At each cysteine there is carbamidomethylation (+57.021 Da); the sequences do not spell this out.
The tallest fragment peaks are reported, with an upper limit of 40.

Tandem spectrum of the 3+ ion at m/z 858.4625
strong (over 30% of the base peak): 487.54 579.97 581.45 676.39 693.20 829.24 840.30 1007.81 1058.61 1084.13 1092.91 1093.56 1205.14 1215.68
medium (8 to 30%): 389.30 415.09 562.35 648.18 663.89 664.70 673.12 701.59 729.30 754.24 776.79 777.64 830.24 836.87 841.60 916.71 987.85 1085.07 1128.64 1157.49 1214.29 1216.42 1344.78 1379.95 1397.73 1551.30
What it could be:
1. KAM(+15.99)LADIAALTGGEVISDELGLELK - strong, 90%
Chemical formula: C112H193N27O39S
Monoisotopic mass: 2572.3670 Da
Mass error: -0.5 ppm
Matched intensity: 40%
Species: Acetobacterium wieringae
Observed mass: 2572.366 Da
Residues whose order the peaks leave open: K1-A9, L10-G12, I16-S17, D18-L20, G21-L22, L24-K25
Fragment assignments:
b22++ 1092.91
y11 1215.68
b17++ 829.24
b20++ 1007.81
b22-H2O++ 1084.13
b24-H2O++ 1205.14
b23++ 1157.49
y3 389.30
y12 1344.78
y8 916.71
b24++ or y24-H2O++ 1214.29
y12-H2O++ 663.89
y12++ 673.12
y13++ 701.59
b15++ 729.30
y16++ 836.87

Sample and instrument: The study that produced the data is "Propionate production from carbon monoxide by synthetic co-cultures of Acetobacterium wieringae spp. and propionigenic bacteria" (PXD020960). The study's record names Acetobacterium wieringae and Anaerotignum neopropionicum DSM 3847. Sample conditions: strain: Acetobacterium wieringae strain JM + Anaerotignum neopropionicum DSM 3847; material: cell pellet; treatment: carbon monoxide with 20 mM acetate; medium: basal medium with 1 mM formate, 0.1 g/L yeast extract, 20 mM acetate, CO/N2/CO2 (50:30:20) headspace; time: day 4; extract: SDS lysate, in-gel trypsin digest; fraction: gel slice 1. Digestion protease: trypsin. Run on LTQ Orbitrap, fragmented with CID. MS2 resolution: low (0.5 m/z tolerance).